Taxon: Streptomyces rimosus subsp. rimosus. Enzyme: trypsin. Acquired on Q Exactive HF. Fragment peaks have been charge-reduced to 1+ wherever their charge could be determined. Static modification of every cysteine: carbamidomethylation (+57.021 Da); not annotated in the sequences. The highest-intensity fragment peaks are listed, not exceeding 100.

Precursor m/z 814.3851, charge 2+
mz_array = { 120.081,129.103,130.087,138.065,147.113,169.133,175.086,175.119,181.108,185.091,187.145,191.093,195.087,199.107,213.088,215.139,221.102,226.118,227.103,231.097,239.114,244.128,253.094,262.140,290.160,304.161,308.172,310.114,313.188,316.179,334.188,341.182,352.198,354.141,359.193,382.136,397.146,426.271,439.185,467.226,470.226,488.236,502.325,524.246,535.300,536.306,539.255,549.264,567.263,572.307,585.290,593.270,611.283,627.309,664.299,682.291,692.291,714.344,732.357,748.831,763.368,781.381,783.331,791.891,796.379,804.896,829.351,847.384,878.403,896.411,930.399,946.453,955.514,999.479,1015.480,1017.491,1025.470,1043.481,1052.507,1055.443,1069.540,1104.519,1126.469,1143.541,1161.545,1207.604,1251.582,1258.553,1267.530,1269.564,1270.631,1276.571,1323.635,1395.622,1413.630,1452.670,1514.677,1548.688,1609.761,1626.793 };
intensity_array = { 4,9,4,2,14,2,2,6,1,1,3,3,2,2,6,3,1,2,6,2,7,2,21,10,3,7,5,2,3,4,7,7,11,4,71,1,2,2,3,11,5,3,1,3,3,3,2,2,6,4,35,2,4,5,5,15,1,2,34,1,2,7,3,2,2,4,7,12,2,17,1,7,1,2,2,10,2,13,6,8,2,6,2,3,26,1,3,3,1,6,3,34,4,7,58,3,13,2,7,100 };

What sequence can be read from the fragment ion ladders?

Precursor at m/z 814.3851 and 2+, hence neutral mass 1626.756 Da.

Here is the y series, read from the C-terminus and starting from water plus a proton (19.018):
y1 147.113: +128.095 = K
y2 262.140: +115.027 = D
y3 359.193: +97.053 = P
y4 488.236: +129.043 = E
y5 585.290: +97.054 = P
y6 732.357: +147.067 = F
y7 847.384: +115.027 = D
y8 946.453: +99.069 = V
y9 1017.491: +71.038 = A
y10 1104.519: +87.028 = S
y11 1161.545: +57.026 = G
y12 1276.571: +115.026 = D
y13 1413.630: +137.059 = H
y14 1514.677: +101.047 = T
Between the last y ion and the whole peptide (MH+): 113.09 = L/I

The b-ion series, read from the N-terminus, with a start of 1.007 (one proton):
b2 215.139: +214.132 = possibly L/I + T (order not shown)
b3 352.198: +137.059 = H
b4 467.226: +115.028 = D
b5 524.246: +57.020 = G
b6 611.283: +87.037 = S
b8 781.381: +170.098 = possibly A + V, or G + L/I (order not shown)
b9 896.411: +115.030 = D
b10 1043.481: +147.070 = F

Peptide matched to the spectrum: LTHDGSAVDFPEPDK, computed mass 1626.753 Da. Caveat: nothing in these steps tells L from I.

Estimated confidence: 0.99
Annotation: 147.113 y1 | 262.140 y2 | 359.193 y3 | 488.236 y4 | 585.290 y5 | 732.357 y6 | 847.384 y7 | 946.453 y8 | 1017.491 y9 | 1104.519 y10 | 1161.545 y11 | 1276.571 y12 | 1413.630 y13 | 1514.677 y14 | 215.139 b2 | 352.198 b3 | 467.226 b4 | 524.246 b5 | 611.283 b6 | 781.381 b8 | 896.411 b9 | 1043.481 b10 | 129.103 y1-18 | 130.087 y1-17 | 244.128 y2-18 | 341.182 y3-18 | 470.226 y4-18 | 714.344 y6-18 | 999.479 y9-18 | 1143.541 y11-18 | 1258.553 y12-18 | 1395.622 y13-18 | 748.831 y14-18(2+) | 334.188 b3-18 | 593.270 b6-18 | 763.368 b8-18 | 878.403 b9-18 | 1025.470 b10-18 | 187.145 a2 | 1015.480 a10 | 185.091 PD-28 internal | 199.107 PE-28 internal | 213.088 PD internal | 221.102 TH-18 internal | 227.103 PE internal | 239.114 TH internal | 253.094 HD internal | 310.114 HDG internal | 354.141 THD internal | 397.146 HDGS internal | 439.185 PEPD internal | 120.081 Imm-F